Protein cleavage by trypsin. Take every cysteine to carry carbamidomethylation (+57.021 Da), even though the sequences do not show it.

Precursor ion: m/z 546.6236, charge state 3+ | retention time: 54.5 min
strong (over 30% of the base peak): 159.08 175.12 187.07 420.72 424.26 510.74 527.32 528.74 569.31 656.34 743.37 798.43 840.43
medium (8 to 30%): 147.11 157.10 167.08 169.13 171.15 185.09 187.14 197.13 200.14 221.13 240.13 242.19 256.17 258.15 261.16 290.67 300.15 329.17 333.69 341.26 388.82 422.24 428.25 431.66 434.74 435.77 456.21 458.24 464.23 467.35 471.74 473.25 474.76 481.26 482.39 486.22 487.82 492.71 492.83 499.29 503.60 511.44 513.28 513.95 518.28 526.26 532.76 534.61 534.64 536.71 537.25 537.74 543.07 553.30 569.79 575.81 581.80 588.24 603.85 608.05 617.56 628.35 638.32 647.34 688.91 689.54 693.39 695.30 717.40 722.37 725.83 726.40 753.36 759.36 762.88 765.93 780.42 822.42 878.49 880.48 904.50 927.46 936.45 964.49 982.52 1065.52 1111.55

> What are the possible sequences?
#1 DALKVPSSPSSFFQK: 99%

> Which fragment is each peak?
147.11 = y1, 157.10 = PS-CO internal, 159.08 = a2, 167.08 = PS-H2O internal, 169.13 = VP-CO internal, 185.09 = PS internal, 187.07 = b2, 197.13 = VP internal, 242.19 = LK internal, 258.15 = y2-NH3, 300.15 = b3, 341.26 = LKV internal, 420.72 = y7++, 422.24 = y3, 428.25 = b4, 464.23 = y8++, 527.32 = b5, 569.31 = y4, 656.34 = y5, 693.39 = b7-H2O, 717.40 = y13-H2O++, 726.40 = y13++, 743.37 = y6, 780.42 = b8-H2O, 798.43 = b8, 822.42 = y7-H2O, 840.43 = y7, 927.46 = y8, 982.52 = b10, 1111.55 = y10

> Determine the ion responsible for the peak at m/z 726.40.
The peak at m/z 726.40 comes from y13++, that is, the last 13 residues (LKVPSSPSSFFQK), charge 2+.

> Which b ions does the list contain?
b2, b3, b4, b5, b8 and b10.